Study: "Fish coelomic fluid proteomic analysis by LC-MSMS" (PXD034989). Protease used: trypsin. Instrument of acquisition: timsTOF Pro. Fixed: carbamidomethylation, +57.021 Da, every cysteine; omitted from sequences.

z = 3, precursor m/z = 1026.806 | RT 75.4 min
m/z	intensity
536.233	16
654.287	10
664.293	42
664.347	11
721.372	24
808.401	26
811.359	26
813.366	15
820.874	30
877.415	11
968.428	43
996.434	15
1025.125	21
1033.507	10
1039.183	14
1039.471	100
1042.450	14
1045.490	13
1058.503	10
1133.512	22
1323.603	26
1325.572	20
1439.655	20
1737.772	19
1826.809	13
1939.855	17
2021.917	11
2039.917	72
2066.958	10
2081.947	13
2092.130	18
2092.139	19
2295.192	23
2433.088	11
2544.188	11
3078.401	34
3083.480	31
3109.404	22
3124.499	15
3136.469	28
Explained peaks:
- y6+, 664.347
- y7+ +G, 721.372
- y8+ +S, 808.401
- y9+ +C, 968.428
- y10+ +A, 1039.471
- y13+ +ANV, 1323.603
- y15++ +WM, 820.874
- y16++ +I, 877.415
- b5+, 536.233
- b6+ +Q, 664.293
- b7+ +F, 811.359
- b9+ +GQ, 996.434
- b13+, 1325.572
- b17+, 1826.809
- b19+ +NV, 2039.917
- b16-H2O+, 1737.772
- b19-H2O+, 2021.917
Likeliest peptide: ATYEAQFGQGSGQIWMANVACSGSESTLK (fairly confident)
Molecular formula: C131H200N36O46S2; Theoretical neutral mass: 3077.3859 Da; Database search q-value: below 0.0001; From protein: SRCR domain-containing protein (A0A8C1VBU6); Protein positions: 64-92; Measured neutral mass: 3077.396 Da